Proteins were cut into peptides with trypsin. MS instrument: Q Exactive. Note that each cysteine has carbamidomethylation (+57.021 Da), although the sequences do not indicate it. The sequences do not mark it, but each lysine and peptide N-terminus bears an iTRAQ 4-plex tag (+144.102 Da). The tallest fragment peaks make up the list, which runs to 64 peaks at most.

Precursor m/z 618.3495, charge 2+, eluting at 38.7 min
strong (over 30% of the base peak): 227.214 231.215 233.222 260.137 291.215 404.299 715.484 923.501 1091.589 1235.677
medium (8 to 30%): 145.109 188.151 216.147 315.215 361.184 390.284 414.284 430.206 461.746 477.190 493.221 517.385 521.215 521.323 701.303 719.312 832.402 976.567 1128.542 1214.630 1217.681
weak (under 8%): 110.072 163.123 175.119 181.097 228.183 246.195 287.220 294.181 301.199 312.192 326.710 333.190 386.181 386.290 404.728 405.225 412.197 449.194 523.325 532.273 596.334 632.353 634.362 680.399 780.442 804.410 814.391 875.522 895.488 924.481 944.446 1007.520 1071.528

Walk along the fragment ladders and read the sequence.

The precursor ion at m/z 618.3495 carries charge 2+, so its neutral mass is 1234.684 Da.

With water plus a proton (19.018) as the starting point, the y ladder from the C-terminus reads:
y1 291.215: +272.197 = K(+144.10)
y2 404.299: +113.084 = L/I
y3 517.385: +113.086 = L/I
y5 715.484: +198.099 = perhaps P + T (order unknown)
y6 875.522: +160.038 = C(+57.02)
y7 976.567: +101.045 = T
Subtract the last y ion from the whole peptide (MH+): 259.12 = D with the terminal +144.10

From a start of one proton (1.007), the b ions read from the N-terminal end:
b1 260.137: +259.130 = D with the terminal +144.10
b2 361.184: +101.047 = T
b3 521.215: +160.031 = C(+57.02)
b5 719.312: +198.097 = perhaps P + T (order unknown)
b6 832.402: +113.090 = L/I
What remains between the final b ion and the whole peptide (MH+, less water)? 385.28 = perhaps K(+144.10) + L/I (order unknown)

Partial sequence: DTC{198.097}LLK. I and L are not distinguished.

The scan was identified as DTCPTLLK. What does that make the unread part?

PT weighs 198.100, for the gap of 198.097.
The peptide's calculated mass is 1234.683 Da.

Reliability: 99%
Ions assigned:
mz,ion
291.215,y1
715.484,y5
404.299,y2
260.137,b1
493.221,a3
521.215,b3
145.109,intact tag
517.385,y3
701.303,b5-H2O
976.567,y7
719.312,b5
361.184,b2
832.402,b6
294.181,int PTL-H2O
814.391,b6-H2O
312.192,int PTL
875.522,y6
333.190,a2
804.410,a6
386.290,y2-H2O